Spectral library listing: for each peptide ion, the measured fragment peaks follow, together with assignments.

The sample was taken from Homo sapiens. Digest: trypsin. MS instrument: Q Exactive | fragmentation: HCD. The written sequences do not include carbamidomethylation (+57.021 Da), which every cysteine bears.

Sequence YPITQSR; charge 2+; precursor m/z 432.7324
69.070[3]  70.066[100] [imm P]  71.086[9]  72.081[14]  83.060[5]  84.045[4] [imm Q-NH3]
84.081[6]  85.101[5]  86.097[80] [imm L/I]  91.057[3]  98.984[20]  101.071[5] [imm Q]
110.071[3]  112.087[4] [imm R-NH3]  113.071[7]  119.049[4]  123.044[5]  129.101[5]
130.086[3]  131.081[19]  133.060[7]  136.075[81] [imm Y]  141.065[6]  147.043[6]
147.112[5]  157.059[3]  158.091[5] [y1-NH3]  159.076[12]  173.127[4]  175.070[4]
175.118[17] [y1]  183.148[49] [internal PI-CO]  187.107[5]  201.122[3]  203.065[5]  210.949[3]
211.143[12] [internal PI]  229.117[3]  230.112[4] [internal TQ]  233.127[13] [a2]  245.123[3] [y2-NH3]  246.144[4]
256.092[4]  260.195[3]  261.122[6] [b2]  262.150[4] [y2]  289.953[8]  307.962[5]
321.153[4]  338.180[5]  342.194[7] [y6-H2O++]  351.199[18] [y6++]  373.178[3] [y3-NH3]  390.209[6] [y3]
474.231[3] [y4-NH3]  491.255[61] [y4]  508.286[12]  586.331[3] [y5-H2O]  595.317[19]  604.337[38] [y5]
701.390[17] [y6]  710.343[16]  749.361[3]  797.370[4]
Match probability: 90%

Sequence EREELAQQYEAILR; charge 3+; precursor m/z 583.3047
129.066[28]  129.102[48]  130.065[35]  133.086[83]  136.075[100] [imm Y]  139.112[28]
147.112[34]  155.071[16]  157.133[26] [internal LA-CO]  158.092[17] [y1-NH3]  173.128[29]  175.119[63] [y1]
177.112[26]  183.149[15]  185.129[24] [internal LA]  185.164[38]  187.107[15]  197.129[14]
200.103[21] [internal AQ]  200.139[16]  201.087[18] [internal EA]  201.123[36]  215.139[27]  218.149[21]
219.149[15]  240.098[15]  242.150[14]  244.093[22]  253.986[21]  268.004[16]
271.176[23] [y2-NH3]  288.203[23] [y2]  293.114[17] [internal YE]  316.002[81]  320.722[18]  330.018[24]
364.151[16] [internal YEA]  401.286[19] [y3]  415.194[23] [b3]  417.143[18]  437.741[17] [y7-H2O++]  472.325[79] [y4]
501.772[18] [y8-H2O++]  516.242[13] [a4]  516.317[22]  544.234[82] [b4]  551.259[22]  585.371[32]
601.365[63] [y5]  629.323[16] [a5]  640.442[20]  657.318[96] [b5]  700.366[34]  710.343[19] [b6-H2O]
728.352[78] [b6]  764.427[87] [y6]  768.376[14]  779.366[21]  856.413[47] [b7]  875.467[20] [y7-NH3]
892.487[40] [y7]  902.482[15]  918.422[16]  984.465[22] [b8]
Match probability: 99%